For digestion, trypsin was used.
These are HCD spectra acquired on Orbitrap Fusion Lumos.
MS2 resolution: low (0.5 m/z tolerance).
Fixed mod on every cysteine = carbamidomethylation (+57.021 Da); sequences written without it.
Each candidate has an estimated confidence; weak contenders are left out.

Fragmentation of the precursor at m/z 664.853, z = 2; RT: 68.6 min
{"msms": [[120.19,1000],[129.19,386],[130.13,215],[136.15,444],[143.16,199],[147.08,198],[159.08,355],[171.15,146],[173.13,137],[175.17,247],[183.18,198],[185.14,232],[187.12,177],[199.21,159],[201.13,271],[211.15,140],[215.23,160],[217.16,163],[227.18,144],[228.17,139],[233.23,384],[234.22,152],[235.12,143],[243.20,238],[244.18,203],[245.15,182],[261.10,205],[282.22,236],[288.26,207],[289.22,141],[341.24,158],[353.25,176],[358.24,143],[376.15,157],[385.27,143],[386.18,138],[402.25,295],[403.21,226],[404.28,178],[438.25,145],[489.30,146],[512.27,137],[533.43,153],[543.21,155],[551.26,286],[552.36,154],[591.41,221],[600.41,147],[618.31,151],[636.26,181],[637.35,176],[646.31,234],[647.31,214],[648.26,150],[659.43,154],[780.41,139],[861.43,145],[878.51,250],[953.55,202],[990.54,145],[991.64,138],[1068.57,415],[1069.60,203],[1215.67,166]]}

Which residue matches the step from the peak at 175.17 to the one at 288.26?
That is a gap of 113.09, so it matches leucine or isoleucine (L/I) (residue mass 113.08).

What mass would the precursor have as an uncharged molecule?
That works out to 1327.691 Da: (m/z − 1.00728) × 2.

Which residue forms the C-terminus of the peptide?
R = arginine.

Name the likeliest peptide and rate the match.
IFDTNFFGVLR [confident, 99%]

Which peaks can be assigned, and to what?
imm(F) = 120.19 | y1 = 175.17 | a2 = 233.23 | b2-H2O = 243.20 | b2 = 261.10 | y2 = 288.26 | b3-H2O = 358.24 | b3 = 376.15 | y5 = 591.41 | y8 = 953.55 | y9 = 1068.57 | y9 13C = 1069.60 | y10 = 1215.67